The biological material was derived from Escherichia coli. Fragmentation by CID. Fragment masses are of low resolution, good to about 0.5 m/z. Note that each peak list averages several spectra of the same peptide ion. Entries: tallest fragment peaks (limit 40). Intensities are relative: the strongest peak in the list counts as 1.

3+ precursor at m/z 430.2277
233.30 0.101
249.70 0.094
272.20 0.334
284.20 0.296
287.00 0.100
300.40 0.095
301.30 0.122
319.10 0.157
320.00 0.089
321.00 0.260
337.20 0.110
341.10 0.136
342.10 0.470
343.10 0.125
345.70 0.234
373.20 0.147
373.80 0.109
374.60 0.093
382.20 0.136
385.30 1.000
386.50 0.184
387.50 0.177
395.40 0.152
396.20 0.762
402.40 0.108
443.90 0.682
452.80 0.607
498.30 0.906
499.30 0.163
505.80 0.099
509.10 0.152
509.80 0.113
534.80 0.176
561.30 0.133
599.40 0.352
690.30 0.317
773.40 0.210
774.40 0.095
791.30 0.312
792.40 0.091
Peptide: PYWNETILPR [99%]
Mods: none | Chemical formula: C61H89N15O16 | Theoretical neutral mass: 1287.6612 Da | Protein match: 2,3-bisphosphoglycerate-dependent phosphoglycerate mutase (gpmA, P62707) | Taxon: Escherichia coli | Residues whose order the peaks leave open: P1-N4, P9-R10
Ions assigned: 249.70 is y4^2 | 272.20 is y2 | 300.40 is y5^2 | 345.70 is b5^2 | 385.30 is y3 | 396.20 is b6^2 | 443.90 is b7-H2O^2 | 452.80 is b7^2 | 498.30 is y4 | 499.30 is y4 isotope | 561.30 is b4 | 599.40 is y5 | 690.30 is b5 | 791.30 is b6 | 792.40 is b6 isotope